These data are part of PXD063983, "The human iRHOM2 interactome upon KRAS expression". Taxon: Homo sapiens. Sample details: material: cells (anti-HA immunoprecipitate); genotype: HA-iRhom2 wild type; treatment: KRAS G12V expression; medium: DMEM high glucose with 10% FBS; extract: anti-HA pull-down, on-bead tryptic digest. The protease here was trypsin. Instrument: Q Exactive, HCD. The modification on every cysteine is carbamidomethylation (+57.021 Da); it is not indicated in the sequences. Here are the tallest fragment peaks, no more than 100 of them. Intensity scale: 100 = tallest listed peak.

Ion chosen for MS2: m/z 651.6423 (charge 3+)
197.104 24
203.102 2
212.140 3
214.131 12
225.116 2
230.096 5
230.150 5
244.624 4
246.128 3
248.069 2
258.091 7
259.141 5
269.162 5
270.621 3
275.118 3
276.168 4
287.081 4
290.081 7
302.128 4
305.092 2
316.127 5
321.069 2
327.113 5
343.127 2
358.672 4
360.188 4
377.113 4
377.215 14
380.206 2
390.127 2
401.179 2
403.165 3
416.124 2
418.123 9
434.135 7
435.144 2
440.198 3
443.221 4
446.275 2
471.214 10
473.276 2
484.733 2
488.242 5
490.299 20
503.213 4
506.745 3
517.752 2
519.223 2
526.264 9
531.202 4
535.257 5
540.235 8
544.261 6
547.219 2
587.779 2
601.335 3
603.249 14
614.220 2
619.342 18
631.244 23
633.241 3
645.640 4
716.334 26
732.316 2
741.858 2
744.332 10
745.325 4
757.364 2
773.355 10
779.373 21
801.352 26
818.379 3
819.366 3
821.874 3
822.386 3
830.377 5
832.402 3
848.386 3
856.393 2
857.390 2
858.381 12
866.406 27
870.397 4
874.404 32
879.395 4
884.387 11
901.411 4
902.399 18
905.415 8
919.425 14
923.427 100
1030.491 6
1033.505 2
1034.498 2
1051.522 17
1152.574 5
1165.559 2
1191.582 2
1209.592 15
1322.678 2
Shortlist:
1) GRPCCIGTKGSCEITTR: 99%
Modifications: only the fixed ones
Formula: C76H133N27O27S3
Share of listed intensity explained: 82%
Protein's organism: Homo sapiens
Order not shown by the fragments: G1-R2, T16-R17
Peak identities: [(197.104, "b2-NH3"), (203.102, "internal-TT"), (212.140, "internal-TK-H2O"), (214.131, "b2"), (230.096, "internal-PC-CO"), (230.150, "internal-TK"), (248.069, "internal-SC"), (258.091, "internal-PC"), (259.141, "y2-NH3"), (276.168, "y2"), (287.081, "internal-GSC-H2O"), (290.081, "internal-CE"), (305.092, "internal-GSC"), (316.127, "b5++"), (321.069, "internal-CC"), (360.188, "y3-NH3"), (377.113, "internal-SCE"), (377.215, "y3"), (401.179, "b7++"), (403.165, "internal-CEI"), (418.123, "internal-PCC"), (434.135, "internal-GSCE"), (443.221, "a4"), (471.214, "b4"), (473.276, "y4-NH3"), (490.299, "y4"), (506.745, "b9-H2O++"), (517.752, "y9-NH3++"), (526.264, "y9++"), (535.257, "b10-H2O++"), (544.261, "b10++"), (587.779, "b11++"), (601.335, "y5-H2O"), (603.249, "a5"), (614.220, "b5-NH3"), (619.342, "y5"), (631.244, "b5"), (645.640, "p-H2O+++"), (716.334, "a6"), (732.316, "b13++"), (741.858, "y13++"), (744.332, "b6"), (773.355, "a7"), (779.373, "y6"), (801.352, "b7"), (821.874, "y14++"), (830.377, "b15-H2O++"), (866.406, "y7"), (870.397, "y15++"), (874.404, "a8"), (884.387, "b8-H2O"), (902.399, "b8"), (905.415, "y8-H2O"), (923.427, "y8"), (1030.491, "b9"), (1033.505, "y9-H2O"), (1034.498, "y9-NH3"), (1051.522, "y9"), (1152.574, "y10"), (1191.582, "y11-H2O"), (1209.592, "y11"), (1322.678, "y12")]